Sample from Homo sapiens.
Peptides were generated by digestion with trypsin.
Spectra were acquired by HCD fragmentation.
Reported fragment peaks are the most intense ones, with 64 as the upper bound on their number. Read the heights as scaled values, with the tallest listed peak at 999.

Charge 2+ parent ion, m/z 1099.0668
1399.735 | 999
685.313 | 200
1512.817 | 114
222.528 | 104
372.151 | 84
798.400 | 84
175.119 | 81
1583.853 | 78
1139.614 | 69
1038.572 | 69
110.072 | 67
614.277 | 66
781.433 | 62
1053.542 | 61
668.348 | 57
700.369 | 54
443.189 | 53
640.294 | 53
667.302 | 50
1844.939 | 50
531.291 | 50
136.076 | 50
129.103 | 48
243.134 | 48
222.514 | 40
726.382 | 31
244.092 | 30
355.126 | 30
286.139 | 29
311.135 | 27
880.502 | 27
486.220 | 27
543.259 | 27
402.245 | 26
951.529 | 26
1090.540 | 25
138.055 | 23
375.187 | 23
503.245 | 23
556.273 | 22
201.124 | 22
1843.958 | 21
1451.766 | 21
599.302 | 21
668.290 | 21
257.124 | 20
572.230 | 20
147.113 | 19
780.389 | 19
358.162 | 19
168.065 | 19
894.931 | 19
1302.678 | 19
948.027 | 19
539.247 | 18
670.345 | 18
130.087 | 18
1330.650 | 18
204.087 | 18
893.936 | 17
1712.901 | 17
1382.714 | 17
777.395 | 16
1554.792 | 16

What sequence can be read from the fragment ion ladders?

The 2+ precursor at m/z 1099.0668 corresponds to a neutral mass of 2196.119 Da.

y ladder, starting at 19.018 for water plus a proton, read from the C-terminus:
y1 175.119: +156.101 = R
y3 402.245: +227.126 = tentatively A + R, or L/I + N, or Q + V, order unknown
y4 531.291: +129.046 = E
y5 668.348: +137.057 = H
y6 781.433: +113.085 = L/I
y7 880.502: +99.069 = V
y8 951.529: +71.027 = A
y9 1038.572: +87.043 = S
y10 1139.614: +101.042 = T
y11 1302.678: +163.064 = Y
y12 1399.735: +97.057 = P
y13 1512.817: +113.082 = L/I
y14 1583.853: +71.036 = A
Intact peptide (MH+) less the final y ion: 613.27 = an unassigned stretch

b ions read from the N-terminal end; the starting point is a proton (1.007):
b2 243.134: +242.127 = tentatively E + L/I, or K + N, order unknown
b3 358.162: +115.028 = D
b4 486.220: +128.058 = Q
b5 614.277: +128.057 = Q
b6 685.313: +71.036 = A
b7 798.400: +113.087 = L/I

What the steps support is (242.127 Da)DQQALPYTSAVLHE(227.126 Da)R; they leave the rest open. L = Leu or Ile.

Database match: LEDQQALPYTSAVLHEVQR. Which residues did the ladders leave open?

242.127 Da is LE, whose residues add up to 242.127.
227.126 Da is VQ, whose residues add up to 227.127.
Whole peptide: calculated 2196.117 Da, measured 2196.119.

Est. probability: 0.99
Ions assigned: 175.119 -> y1, 402.245 -> y3, 531.291 -> y4, 668.348 -> y5, 781.433 -> y6, 880.502 -> y7, 951.529 -> y8, 1038.572 -> y9, 1139.614 -> y10, 1302.678 -> y11, 1399.735 -> y12, 700.369 -> y12 2+, 1512.817 -> y13, 1583.853 -> y14, 243.134 -> b2, 358.162 -> b3, 486.220 -> b4, 614.277 -> b5, 685.313 -> b6, 798.400 -> b7, 1382.714 -> y12-NH3, 667.302 -> b6-H2O, 668.290 -> b6-NH3, 780.389 -> b7-H2O, 244.092 -> int(DQ), 257.124 -> int(QQ), 372.151 -> int(DQQ), 443.189 -> int(DQQA), 110.072 -> H immonium, 136.076 -> Y immonium